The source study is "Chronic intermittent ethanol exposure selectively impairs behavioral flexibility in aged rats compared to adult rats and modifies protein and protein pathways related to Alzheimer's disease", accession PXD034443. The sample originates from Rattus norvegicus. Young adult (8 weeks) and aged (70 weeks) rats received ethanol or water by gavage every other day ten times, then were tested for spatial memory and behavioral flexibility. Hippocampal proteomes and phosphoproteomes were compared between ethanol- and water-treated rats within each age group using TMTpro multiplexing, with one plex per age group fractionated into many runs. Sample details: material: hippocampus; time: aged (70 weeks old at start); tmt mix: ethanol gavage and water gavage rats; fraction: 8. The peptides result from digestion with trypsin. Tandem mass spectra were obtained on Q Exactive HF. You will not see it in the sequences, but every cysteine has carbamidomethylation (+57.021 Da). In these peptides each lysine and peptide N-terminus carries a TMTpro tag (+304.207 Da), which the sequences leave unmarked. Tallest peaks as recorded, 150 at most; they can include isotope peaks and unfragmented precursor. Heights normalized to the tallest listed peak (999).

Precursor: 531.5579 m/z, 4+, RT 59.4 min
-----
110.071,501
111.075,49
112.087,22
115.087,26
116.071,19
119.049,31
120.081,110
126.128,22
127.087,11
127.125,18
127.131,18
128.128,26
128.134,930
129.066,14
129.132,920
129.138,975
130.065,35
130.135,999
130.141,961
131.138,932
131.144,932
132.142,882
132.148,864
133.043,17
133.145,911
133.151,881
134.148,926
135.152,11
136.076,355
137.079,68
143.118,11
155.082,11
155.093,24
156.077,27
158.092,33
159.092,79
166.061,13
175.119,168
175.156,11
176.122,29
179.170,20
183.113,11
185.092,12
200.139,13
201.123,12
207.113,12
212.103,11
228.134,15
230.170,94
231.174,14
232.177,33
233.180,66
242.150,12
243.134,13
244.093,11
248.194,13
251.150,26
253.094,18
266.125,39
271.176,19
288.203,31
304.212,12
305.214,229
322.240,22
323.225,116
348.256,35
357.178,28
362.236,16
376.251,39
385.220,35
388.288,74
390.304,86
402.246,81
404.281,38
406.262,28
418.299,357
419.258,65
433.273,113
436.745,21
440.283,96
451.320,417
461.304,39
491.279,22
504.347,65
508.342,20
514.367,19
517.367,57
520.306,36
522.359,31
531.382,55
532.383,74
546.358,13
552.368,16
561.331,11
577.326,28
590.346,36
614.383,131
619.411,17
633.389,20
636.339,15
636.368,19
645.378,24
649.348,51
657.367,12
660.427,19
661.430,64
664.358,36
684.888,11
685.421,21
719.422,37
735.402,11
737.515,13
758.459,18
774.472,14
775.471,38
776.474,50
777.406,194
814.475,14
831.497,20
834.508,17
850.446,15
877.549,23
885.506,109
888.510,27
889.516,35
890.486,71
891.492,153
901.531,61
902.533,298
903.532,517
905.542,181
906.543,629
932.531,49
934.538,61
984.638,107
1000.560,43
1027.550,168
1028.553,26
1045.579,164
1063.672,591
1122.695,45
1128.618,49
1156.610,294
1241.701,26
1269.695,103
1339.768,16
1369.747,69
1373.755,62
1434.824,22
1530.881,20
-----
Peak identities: imm(H) = 110.07 | imm(H) isotope = 111.08 | reporter ion = 126.13 | reporter ion = 127.13 | reporter ion = 127.13 | reporter ion = 128.13 | reporter ion = 128.13 | reporter ion = 129.13 | reporter ion = 129.14 | reporter ion = 130.14 | reporter ion = 130.14 | reporter ion = 131.14 | reporter ion = 131.14 | reporter ion = 132.14 | reporter ion = 132.15 | reporter ion = 133.15 | reporter ion = 133.15 | reporter ion = 134.15 | reporter ion = 135.15 | imm(Y) = 136.08 | imm(Y) isotope = 137.08 | internal VAA = 242.15 | tag ion = 305.21 | b1 = 406.26 | y1 = 451.32 | b2 = 520.31 | y2 = 614.38 | b3 = 649.35 | y3 = 685.42 | b4 = 777.41 | b5 = 890.49 | b6 = 1027.55 | b6 isotope = 1028.55
Peptide matches:
* TNEQIHQLVAAYK (prob. 0.99)
Precursor mass error: -0.3 ppm
Matched intensity: 66%
Cleavages seen: 9 of 12
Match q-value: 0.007
Residues whose order the peaks leave open: Q7-A10